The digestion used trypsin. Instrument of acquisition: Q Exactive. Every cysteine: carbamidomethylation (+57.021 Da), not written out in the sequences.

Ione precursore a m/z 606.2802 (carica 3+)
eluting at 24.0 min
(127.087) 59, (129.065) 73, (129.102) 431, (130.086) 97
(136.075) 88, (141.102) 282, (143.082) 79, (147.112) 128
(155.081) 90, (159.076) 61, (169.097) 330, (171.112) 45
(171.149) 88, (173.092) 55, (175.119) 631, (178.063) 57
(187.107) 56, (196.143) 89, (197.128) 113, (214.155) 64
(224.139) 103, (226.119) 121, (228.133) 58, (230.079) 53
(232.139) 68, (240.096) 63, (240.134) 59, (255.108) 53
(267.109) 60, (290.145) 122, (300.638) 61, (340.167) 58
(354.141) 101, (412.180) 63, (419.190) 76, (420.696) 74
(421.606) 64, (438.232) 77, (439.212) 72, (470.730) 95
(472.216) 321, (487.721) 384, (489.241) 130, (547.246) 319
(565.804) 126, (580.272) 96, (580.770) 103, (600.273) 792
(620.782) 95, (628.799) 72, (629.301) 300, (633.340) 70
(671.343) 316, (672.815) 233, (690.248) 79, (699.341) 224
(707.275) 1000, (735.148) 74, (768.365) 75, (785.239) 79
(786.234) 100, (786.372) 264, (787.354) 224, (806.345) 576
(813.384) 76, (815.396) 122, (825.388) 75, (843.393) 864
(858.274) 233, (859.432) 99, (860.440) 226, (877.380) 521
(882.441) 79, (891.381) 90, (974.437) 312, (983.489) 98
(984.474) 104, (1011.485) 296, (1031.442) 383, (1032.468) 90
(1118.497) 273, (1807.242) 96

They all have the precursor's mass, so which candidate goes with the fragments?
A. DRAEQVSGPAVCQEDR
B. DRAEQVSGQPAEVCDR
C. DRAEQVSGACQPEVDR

DRAEQVSGPAVCQEDR, choice A. Match counts for b and y ions: 19 for A, 12 for B and 12 for C.

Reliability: almost certain, 99%
Peak labels: 127.087 (int(GP-28)); 141.102 (int(PA-28)); 155.081 (int(GP)); 169.097 (int(PA)); 171.112 (int(AV)); 175.119 (y1); 187.107 (int(VS)); 226.119 (int(GPA)); 228.133 (int(QV)); 255.108 (b2-17); 290.145 (y2); 300.638 (b5(2+)); 354.141 (y5(2+)); 419.190 (y3); 470.730 (b9(2+)); 472.216 (b4); 487.721 (y8(2+)); 547.246 (y4); 600.273 (b5); 671.343 (a6); 690.248 (y5-17); 699.341 (b6); 707.275 (y5); 768.365 (b7-18); 786.372 (b7); 806.345 (y6); 815.396 (a8); 825.388 (b8-18); 843.393 (b8); 877.380 (y7); 974.437 (y8); 983.489 (a10); 1011.485 (b10); 1118.497 (y10)